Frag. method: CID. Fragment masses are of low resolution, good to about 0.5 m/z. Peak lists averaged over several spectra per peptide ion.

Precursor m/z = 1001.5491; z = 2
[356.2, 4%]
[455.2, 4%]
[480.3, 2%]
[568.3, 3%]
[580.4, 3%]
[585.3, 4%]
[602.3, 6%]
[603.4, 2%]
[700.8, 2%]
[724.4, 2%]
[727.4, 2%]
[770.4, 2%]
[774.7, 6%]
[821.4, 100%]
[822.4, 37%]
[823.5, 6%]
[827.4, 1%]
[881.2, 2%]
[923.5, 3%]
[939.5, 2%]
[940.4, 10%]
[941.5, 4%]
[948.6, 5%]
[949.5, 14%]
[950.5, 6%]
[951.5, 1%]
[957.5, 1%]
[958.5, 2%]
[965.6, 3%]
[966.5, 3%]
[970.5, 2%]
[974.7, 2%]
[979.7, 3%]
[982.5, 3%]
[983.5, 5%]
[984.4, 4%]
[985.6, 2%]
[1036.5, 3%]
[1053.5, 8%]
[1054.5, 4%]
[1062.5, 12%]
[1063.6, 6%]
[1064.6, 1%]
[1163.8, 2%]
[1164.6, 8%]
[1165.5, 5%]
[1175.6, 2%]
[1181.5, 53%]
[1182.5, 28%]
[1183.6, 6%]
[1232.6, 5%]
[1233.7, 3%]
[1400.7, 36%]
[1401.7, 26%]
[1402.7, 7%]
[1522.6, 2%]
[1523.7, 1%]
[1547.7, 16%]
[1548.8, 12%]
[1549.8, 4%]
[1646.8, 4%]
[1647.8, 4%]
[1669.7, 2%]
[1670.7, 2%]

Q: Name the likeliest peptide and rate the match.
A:
  NQIVFPAGILQPPFFSAR 99%

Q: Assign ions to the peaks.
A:
* 356.2 = b_3
* 455.2 = b_4
* 480.3 = y_4
* 585.3 = b_5-NH3
* 602.3 = b_5
* 603.4 = b_5 13C
* 724.4 = y_6
* 770.4 = b_7
* 821.4 = y_7
* 822.4 = y_7 13C
* 827.4 = b_8
* 923.5 = b_9-NH3
* 940.4 = b_9
* 941.5 = b_9 13C
* 949.5 = y_8
* 950.5 = y_8 13C
* 1036.5 = b_10-NH3
* 1053.5 = b_10
* 1054.5 = b_10 13C
* 1062.5 = y_9
* 1063.6 = y_9 13C
* 1164.6 = b_11-NH3
* 1165.5 = b_11-NH3 13C
* 1181.5 = b_11
* 1182.5 = b_11 13C
* 1232.6 = y_11
* 1233.7 = y_11 13C
* 1400.7 = y_13
* 1401.7 = y_13 13C
* 1547.7 = y_14
* 1548.8 = y_14 13C
* 1646.8 = y_15
* 1647.8 = y_15 13C